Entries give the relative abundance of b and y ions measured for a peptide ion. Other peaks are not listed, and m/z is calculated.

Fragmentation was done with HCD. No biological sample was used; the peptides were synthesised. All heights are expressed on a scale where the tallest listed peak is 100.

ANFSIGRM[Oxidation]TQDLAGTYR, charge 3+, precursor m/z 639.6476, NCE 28
175.119 6 y1
186.087 58 b2
333.156 16 b3
338.182 1 y2
340.690 1 y6^2
420.188 6 b4
439.230 3 y3
462.233 1 y8^2
496.251 35 y4
497.742 1 b9^2
533.272 2 b5
567.289 49 y5
590.293 3 b6
619.285 9 b11^2
664.325 6 y11^2
680.373 23 y6
692.836 79 y12^2
746.394 2 b7
749.378 49 y13^2
792.894 100 y14^2
795.400 32 y7
866.428 71 y15^2
871.912 3 b16^2
893.430 3 b8
923.458 8 y8
994.477 2 b9
1024.506 3 y9
1237.563 4 b11

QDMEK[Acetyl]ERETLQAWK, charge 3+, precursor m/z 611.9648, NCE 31
147.113 36 y1
244.093 11 b2
333.192 40 y2
375.133 2 b3
404.229 21 y3
516.285 24 y8^2
532.288 11 y4
580.807 55 y9^2
645.372 10 y5
665.859 100 y10^2
730.381 89 y11^2
746.420 6 y6
795.901 69 y12^2
844.391 3 b13^2
853.414 39 y13^2
875.462 6 y7

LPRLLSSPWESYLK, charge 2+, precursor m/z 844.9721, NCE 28
147.113 92 y1
260.197 100 y2
367.245 17 b3
423.260 40 y3
432.769 8 b8^2
480.329 10 b4
510.292 97 y4
525.808 8 b9^2
590.330 41 b10^2
593.413 27 b5
633.846 68 b11^2
639.335 24 y5
680.445 20 b6
715.377 47 b12^2
739.904 43 y12^2
767.477 67 b7
771.919 43 b13^2
788.430 38 y13^2
825.414 5 y6
922.467 38 y7
1009.499 17 y8
1050.609 35 b9
1096.531 17 y9
1179.652 85 b10
1209.615 10 y10
1266.684 51 b11
1322.699 13 y11
1429.747 91 b12
1542.832 67 b13

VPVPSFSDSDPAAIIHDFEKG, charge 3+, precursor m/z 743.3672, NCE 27
197.128 47 b2
204.134 9 y2
296.197 25 b3
366.669 6 y6^2
423.211 3 y7^2
479.753 6 y8^2
480.245 6 y4
515.272 4 y9^2
595.272 7 y5
599.317 26 y11^2
732.331 26 y6
845.415 18 y7
874.910 9 y16^2
918.426 9 y17^2
958.499 12 y8
966.952 100 y18^2
1012.984 7 b19^2
1016.487 10 y19^2
1029.536 13 y9
1031.468 28 b10
1197.626 19 y11
1199.558 4 b12
1270.595 6 b13

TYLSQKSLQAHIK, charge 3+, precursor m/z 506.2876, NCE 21
265.118 25 b2
378.202 3 b3
468.293 1 y4
526.814 2 y9^2
570.330 30 y10^2
596.352 3 y5
626.872 100 y11^2
708.404 5 y12^2
796.468 1 y7

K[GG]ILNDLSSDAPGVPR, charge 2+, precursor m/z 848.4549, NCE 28
175.119 7 y1
272.172 36 y2
356.229 34 b2
469.313 31 b3
525.314 55 y5
583.356 10 b4
596.352 44 y6
698.383 14 b5
711.378 9 y7
798.410 18 y8
811.467 17 b6
885.442 47 y9
998.527 31 y10
1100.558 9 b9
1113.553 30 y11
1171.595 22 b10
1227.596 56 y12
1340.680 100 y13
1424.738 20 b13
1453.765 6 y14

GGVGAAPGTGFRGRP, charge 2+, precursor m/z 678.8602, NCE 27
116.071 4 y1
271.140 5 b4
329.193 13 y3
342.177 13 b5
413.214 32 b6
472.757 34 y9^2
508.275 10 y10^2
543.794 7 y11^2
572.305 16 y12^2
621.329 100 b14^2
621.839 44 y13^2
650.349 6 y14^2
668.336 5 b9
944.506 26 y9
1015.543 4 y10
1028.527 7 b12

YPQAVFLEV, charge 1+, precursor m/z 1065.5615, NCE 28
261.123 8 b2
389.182 24 b3
460.219 77 b4
507.281 3 y4
559.287 100 b5
706.356 65 b6
819.440 42 b7
902.498 10 y8
948.483 42 b8

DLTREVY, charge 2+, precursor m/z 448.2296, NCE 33
182.081 66 y1
229.118 12 b2
281.150 2 y2
308.158 2 b5^2
486.267 18 b4
566.293 12 y4
615.310 52 b5
667.341 100 y5
714.378 23 b6
780.425 1 y6

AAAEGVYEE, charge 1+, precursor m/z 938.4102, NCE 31
143.081 21 b2
214.119 34 b3
277.103 21 y2
343.161 35 b4
400.183 78 b5
440.166 46 y3
499.251 100 b6
539.235 5 y4
662.314 20 b7
725.299 5 y6
791.357 6 b8

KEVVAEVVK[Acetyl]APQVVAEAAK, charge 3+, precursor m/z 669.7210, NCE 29
147.113 6 y1
218.150 1 y2
258.145 2 b2
289.187 4 y3
357.213 2 b3
378.219 1 b7^2
418.230 3 y4
456.282 5 b4
456.761 74 y9^2
489.267 10 y5
492.280 6 y10^2
512.805 7 b9^2
527.319 4 b5
577.332 5 y11^2
588.335 17 y6
626.867 3 y12^2
656.361 14 b6
687.404 23 y7
710.414 2 b13^2
755.430 29 b7
815.462 9 y8
854.498 38 b8
912.515 100 y9
983.552 29 y10
1024.604 10 b9
1095.641 23 b10
1153.658 13 y11

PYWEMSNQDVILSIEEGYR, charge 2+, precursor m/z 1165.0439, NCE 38
175.119 29 y1
261.123 100 b2
338.182 4 y2
395.204 51 y3
447.203 42 b3
524.246 37 y4
576.245 63 b4
653.289 27 y5
707.286 10 b5
766.373 18 y6
794.318 6 b6
853.405 60 y7
908.361 4 b7
966.489 58 y8
1036.419 2 b8
1079.573 46 y9
1151.446 5 b9
1178.642 41 y10
1293.668 31 y11
1421.727 13 y12
1535.770 12 y13
1622.802 15 y14
1753.843 7 y15
1882.885 2 y16

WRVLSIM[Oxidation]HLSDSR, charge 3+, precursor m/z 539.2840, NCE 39
175.119 44 y1
262.151 100 y2
343.188 5 b2
357.680 12 y6^2
377.178 7 y3
442.256 2 b3
451.749 1 b7^2
464.210 34 y4
555.340 4 b4
577.294 42 y5
642.372 26 b5
714.353 18 y6
755.456 21 b6
902.492 10 b7